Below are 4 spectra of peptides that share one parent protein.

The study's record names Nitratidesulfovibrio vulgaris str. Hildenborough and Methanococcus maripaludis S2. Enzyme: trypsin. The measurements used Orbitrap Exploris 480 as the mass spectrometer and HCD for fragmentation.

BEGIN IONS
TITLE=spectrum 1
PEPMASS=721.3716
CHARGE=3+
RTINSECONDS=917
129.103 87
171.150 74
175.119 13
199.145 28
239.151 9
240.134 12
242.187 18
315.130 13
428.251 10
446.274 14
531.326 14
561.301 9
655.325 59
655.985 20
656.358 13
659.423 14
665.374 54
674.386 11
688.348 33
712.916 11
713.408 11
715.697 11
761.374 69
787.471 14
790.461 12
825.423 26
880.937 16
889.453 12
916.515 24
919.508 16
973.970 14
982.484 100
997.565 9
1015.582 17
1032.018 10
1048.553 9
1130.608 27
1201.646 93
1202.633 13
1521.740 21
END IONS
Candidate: VVGEQKPDNFEEMKEKVR (0.99)
Matched peaks: 171.15 a2, 175.12 y1, 199.15 b2, 315.13 GEQ internal, 531.33 y4, 655.33 y16³⁺, 659.42 y5, 688.35 y17³⁺, 715.70 parent-NH3³⁺, 761.37 y12²⁺, 790.46 y6, 825.42 y13²⁺, 880.94 y14-NH3²⁺, 889.45 y14²⁺, 919.51 y7, 973.97 y16-NH3²⁺, 982.48 y16²⁺, 1032.02 y17²⁺, 1048.55 y8, 1521.74 y12
Probably co-isolated: IKADVELIDNGKK, charge 2, m/z 721.92; its peaks: 242.19 b2, 428.25 b4, 446.27 y4, 561.30 y5, 674.39 y6, 787.47 y7, 916.52 y8, 997.57 b9, 1015.58 y9, 1130.61 y10, 1201.65 y11

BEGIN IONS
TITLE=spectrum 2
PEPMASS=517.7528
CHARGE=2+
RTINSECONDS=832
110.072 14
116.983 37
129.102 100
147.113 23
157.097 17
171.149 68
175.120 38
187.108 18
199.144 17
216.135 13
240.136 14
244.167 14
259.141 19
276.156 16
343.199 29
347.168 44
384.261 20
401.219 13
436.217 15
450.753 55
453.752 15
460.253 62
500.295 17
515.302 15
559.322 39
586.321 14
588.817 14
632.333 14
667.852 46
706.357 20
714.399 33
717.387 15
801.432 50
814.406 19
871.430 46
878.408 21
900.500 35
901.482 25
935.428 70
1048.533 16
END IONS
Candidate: VGGDM(+15.99)VLGDR (0.99)
Matched peaks: 129.10 a2, 157.10 b2, 175.12 y1, 347.17 y3, 460.25 y4, 559.32 y5, 706.36 y6, 814.41 y8-CH4SO, 871.43 y9-CH4SO, 878.41 y8, 935.43 y9

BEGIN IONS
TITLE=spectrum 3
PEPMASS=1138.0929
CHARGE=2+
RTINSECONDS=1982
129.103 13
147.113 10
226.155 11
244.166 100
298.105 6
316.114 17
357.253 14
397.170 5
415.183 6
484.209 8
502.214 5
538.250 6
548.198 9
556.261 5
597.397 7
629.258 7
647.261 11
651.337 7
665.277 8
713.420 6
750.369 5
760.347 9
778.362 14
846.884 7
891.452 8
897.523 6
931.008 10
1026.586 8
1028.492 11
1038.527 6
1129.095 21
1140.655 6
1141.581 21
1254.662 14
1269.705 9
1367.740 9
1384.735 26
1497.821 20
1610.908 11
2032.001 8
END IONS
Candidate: EGEVSYLIDENGEKELLIPK (0.99)
Matched peaks: 129.10 y1-H2O, 147.11 y1, 226.16 y2-H2O, 244.17 y2, 298.11 b3-H2O, 316.11 b3, 357.25 y3, 397.17 b4-H2O, 415.18 b4, 484.21 b5-H2O, 502.21 b5, 647.26 b6-H2O, 665.28 b6, 750.37 a7, 760.35 b7-H2O, 778.36 b7, 846.88 b15²⁺, 891.45 b8, 931.01 y16²⁺, 1129.10 parent-H2O²⁺, 1140.66 y10, 1269.71 y11, 1384.74 y12, 1497.82 y13, 1610.91 y14, 2032.00 b18

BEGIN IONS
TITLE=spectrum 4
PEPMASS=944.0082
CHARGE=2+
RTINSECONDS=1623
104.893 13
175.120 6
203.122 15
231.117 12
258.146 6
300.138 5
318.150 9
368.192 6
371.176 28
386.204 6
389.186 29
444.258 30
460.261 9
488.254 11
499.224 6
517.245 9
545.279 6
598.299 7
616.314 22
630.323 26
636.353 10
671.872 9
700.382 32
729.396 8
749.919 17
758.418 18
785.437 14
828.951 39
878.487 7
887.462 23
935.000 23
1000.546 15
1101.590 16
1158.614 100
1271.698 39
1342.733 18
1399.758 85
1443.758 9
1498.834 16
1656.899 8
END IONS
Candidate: MVSAVGAIGTIEKGEPTAR (0.99)
Matched peaks: 175.12 y1, 203.12 a2, 231.12 b2, 258.15 EK internal, 300.14 b3-H2O, 318.15 b3, 371.18 b4-H2O, 389.19 b4, 444.26 y4, 460.26 a5, 488.25 b5, 545.28 b6, 598.30 b7-H2O, 616.31 b7, 630.32 y6, 636.35 y12²⁺, 671.87 y13²⁺, 700.38 y14²⁺, 729.40 b8, 749.92 y15²⁺, 758.42 y7, 785.44 y16²⁺, 828.95 y17²⁺, 878.49 y18²⁺, 887.46 b10, 935.00 parent-H2O²⁺, 1000.55 b11, 1101.59 y10, 1158.61 y11, 1271.70 y12, 1342.73 y13, 1399.76 y14, 1443.76 b15, 1498.83 y15, 1656.90 y17

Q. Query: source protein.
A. Hydrogenase expression/formation protein related (MMP0291, Q6M0H9, Methanococcus maripaludis).

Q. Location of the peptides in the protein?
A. VGGDMVLGDR (208-217), MVSAVGAIGTIEKGEPTAR (218-236), EGEVSYLIDENGEKELLIPK (379-398), VVGEQKPDNFEEMKEKVR (410-427).

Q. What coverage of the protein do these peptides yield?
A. 15% of the protein: 67 of 447 residues.